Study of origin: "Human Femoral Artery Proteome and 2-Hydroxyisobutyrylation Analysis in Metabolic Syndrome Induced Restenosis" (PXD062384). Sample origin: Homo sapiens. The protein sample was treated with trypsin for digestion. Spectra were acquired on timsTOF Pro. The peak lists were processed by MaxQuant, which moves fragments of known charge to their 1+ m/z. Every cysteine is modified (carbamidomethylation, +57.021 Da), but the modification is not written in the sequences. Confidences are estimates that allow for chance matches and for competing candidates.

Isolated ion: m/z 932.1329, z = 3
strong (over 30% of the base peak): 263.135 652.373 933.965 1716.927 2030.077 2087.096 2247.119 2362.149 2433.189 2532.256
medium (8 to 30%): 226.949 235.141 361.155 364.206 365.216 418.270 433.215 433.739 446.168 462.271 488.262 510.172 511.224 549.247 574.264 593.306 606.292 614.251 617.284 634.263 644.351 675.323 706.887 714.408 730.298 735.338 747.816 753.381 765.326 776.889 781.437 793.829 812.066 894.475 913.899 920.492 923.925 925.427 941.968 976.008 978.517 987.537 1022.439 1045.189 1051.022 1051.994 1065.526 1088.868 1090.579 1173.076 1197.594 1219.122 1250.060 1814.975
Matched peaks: 418.270 [y4], 652.373 [y6 +PH], 644.351 [y11^2], 1814.975 [y16], 2030.077 [y19 +GGT], 2087.096 [y20 +G], 2247.119 [y21 +C], 2362.149 [y22 +D], 2433.189 [y23 +A], 2532.256 [y24 +V], 263.135 [b2 +YV], 765.326 [b7], 978.517 [y18-17^2], 1173.076 [y22-17^2], 235.141 [a2], 446.168 [internal-VADC]
Proposed peptide: YVVADCGGGTVDLTVHQLEQPHGTLK (90%)
Mods: only the fixed ones; Formula: C121H192N34O40S; Calculated mass: 2793.3756 Da; Precursor mass error: +0.5 ppm; Bond coverage: 10 of 25; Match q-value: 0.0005; Protein match: Heat shock 70 kDa protein 12B (HSPA12B, Q96MM6); Neutral mass: 2793.377 Da; Order not fixed by the main ion series: Y1-V2, G8-T10, V11-V15, H16-Q20, P21-H22, G23-K26